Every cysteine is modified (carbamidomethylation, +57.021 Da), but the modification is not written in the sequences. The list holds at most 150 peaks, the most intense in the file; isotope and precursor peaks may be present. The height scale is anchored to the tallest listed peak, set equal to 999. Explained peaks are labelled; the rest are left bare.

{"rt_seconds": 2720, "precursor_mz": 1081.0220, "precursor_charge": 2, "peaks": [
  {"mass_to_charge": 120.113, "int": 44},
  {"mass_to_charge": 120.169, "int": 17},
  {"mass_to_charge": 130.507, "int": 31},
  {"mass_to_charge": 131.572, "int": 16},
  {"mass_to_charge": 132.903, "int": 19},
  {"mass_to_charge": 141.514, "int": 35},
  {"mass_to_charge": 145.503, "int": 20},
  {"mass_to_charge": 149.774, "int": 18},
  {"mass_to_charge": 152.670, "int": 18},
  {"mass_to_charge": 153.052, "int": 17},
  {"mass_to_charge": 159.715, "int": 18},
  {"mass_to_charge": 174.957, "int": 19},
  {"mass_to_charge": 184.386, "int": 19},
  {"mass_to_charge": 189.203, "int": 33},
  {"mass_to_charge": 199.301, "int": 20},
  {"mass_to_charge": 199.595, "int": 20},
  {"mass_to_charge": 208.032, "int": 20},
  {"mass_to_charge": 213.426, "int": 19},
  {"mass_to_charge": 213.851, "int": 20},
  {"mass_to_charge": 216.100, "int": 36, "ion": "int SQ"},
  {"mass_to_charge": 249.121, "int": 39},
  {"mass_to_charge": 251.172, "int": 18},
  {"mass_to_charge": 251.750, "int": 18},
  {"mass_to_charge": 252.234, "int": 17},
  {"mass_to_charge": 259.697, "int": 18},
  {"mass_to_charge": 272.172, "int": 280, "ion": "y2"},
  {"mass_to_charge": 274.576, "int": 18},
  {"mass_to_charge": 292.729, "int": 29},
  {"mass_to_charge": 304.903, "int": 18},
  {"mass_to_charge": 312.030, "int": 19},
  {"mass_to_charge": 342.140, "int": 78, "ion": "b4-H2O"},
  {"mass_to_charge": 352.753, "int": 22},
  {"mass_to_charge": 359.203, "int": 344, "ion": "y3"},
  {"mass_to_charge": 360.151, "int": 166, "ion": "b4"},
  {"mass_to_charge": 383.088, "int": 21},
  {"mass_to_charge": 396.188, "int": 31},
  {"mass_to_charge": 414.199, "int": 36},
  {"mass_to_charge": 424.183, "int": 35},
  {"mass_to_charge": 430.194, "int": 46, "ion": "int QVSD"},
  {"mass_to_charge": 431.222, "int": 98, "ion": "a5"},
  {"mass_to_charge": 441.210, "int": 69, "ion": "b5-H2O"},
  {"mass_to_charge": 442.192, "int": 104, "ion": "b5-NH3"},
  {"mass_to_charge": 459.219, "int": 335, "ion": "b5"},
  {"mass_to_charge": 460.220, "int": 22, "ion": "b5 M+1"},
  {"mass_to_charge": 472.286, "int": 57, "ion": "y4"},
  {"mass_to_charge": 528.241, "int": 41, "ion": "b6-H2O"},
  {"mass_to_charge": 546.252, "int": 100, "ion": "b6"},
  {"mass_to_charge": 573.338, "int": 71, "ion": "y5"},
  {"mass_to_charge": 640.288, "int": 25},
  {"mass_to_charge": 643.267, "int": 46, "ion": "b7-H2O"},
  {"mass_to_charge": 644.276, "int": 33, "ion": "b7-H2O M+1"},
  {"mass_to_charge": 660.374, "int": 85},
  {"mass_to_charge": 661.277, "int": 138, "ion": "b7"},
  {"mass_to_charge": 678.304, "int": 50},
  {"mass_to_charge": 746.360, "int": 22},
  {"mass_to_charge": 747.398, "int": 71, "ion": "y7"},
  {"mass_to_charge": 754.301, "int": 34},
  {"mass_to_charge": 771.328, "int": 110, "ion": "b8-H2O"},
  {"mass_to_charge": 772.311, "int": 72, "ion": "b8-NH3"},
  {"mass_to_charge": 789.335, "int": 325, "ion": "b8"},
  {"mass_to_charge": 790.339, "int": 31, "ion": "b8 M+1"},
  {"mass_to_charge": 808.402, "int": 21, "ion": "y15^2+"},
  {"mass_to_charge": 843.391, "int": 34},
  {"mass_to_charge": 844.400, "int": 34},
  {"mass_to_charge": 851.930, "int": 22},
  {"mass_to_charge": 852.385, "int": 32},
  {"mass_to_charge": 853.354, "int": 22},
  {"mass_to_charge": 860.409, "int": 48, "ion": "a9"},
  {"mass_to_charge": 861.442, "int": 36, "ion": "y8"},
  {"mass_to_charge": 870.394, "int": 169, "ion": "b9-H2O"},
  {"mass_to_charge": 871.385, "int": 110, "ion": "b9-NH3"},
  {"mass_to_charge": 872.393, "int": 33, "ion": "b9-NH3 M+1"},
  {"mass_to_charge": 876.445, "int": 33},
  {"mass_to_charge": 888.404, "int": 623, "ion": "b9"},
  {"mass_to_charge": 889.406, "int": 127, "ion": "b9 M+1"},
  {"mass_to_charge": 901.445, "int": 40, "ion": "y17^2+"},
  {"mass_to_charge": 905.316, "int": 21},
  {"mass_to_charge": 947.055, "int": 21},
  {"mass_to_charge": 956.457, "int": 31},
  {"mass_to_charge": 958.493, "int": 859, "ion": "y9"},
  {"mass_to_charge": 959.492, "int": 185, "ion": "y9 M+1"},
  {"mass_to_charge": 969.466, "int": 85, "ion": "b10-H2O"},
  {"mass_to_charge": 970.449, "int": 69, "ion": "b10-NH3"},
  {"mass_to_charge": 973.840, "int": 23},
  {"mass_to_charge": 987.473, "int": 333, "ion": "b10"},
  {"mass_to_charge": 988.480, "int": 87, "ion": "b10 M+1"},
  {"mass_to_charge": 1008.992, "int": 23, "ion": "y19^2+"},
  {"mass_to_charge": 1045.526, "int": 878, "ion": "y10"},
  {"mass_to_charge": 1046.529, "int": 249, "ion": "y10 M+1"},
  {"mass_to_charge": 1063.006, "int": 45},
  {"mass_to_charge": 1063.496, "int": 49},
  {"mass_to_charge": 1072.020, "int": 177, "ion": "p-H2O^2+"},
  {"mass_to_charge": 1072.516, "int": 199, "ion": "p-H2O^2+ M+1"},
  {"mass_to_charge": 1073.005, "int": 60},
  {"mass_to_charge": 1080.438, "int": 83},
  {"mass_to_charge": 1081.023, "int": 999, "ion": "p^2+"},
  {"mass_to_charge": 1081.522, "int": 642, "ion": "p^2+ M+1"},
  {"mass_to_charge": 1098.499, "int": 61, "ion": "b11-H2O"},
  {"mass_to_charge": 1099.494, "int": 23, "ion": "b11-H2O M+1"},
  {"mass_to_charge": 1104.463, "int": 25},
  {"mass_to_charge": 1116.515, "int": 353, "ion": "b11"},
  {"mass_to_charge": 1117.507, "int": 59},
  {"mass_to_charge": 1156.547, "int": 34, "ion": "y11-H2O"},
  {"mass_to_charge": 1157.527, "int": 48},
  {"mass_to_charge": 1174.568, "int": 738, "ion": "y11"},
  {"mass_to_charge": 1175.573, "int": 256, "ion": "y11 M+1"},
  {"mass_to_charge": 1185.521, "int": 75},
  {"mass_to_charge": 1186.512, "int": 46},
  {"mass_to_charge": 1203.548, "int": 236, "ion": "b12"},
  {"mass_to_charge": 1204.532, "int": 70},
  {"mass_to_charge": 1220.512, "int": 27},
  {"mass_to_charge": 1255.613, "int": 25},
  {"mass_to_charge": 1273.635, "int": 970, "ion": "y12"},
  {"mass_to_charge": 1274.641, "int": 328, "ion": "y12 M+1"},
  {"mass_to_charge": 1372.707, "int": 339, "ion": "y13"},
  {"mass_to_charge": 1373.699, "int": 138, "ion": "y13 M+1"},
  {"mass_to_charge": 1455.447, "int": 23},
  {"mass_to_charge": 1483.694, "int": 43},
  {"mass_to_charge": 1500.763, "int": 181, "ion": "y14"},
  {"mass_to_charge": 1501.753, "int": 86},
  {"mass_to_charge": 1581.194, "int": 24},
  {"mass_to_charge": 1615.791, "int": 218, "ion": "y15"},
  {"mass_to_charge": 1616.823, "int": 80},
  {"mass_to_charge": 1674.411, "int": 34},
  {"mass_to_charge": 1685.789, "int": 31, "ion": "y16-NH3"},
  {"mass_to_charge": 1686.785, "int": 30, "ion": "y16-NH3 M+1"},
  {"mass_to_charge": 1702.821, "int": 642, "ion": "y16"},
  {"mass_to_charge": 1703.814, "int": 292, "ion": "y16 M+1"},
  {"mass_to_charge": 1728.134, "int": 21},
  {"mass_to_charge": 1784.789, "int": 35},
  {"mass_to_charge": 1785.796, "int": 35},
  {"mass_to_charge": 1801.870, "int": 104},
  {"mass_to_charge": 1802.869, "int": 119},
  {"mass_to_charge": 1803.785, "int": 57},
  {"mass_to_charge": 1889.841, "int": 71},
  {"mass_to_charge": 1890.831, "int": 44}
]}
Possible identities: {"SGSQVSDQVVESPNSSTLSPR": "confident"}
Modified residues: none | Theoretical neutral mass: 2160.0295 Da | Share of listed intensity explained: 84% | Cleavages seen: 16 of 20 | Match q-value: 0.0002 | Protein's organism: Schizosaccharomyces pombe | Neutral mass: 2160.029 Da | Stretches of unproven order: S1-G2, S3-Q4, P20-R21

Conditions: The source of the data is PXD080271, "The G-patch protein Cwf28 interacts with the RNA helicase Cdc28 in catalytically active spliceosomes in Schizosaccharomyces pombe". Sample from Schizosaccharomyces pombe. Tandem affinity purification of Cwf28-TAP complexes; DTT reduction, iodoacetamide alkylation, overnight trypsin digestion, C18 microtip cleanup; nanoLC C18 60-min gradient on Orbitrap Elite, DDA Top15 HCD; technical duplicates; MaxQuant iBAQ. Sample conditions: strain: h- cwf28-TAP::KanMX4; genotype: Cwf28 C-terminally TAP-tagged; material: tandem affinity purification eluate from cells; treatment: bait: Cwf28-TAP; medium: YE + 5S, 32 °C; extract: tandem affinity purification, tryptic digest. The digestion used trypsin. MS2 spectra: HCD, acquired on LTQ Orbitrap Elite.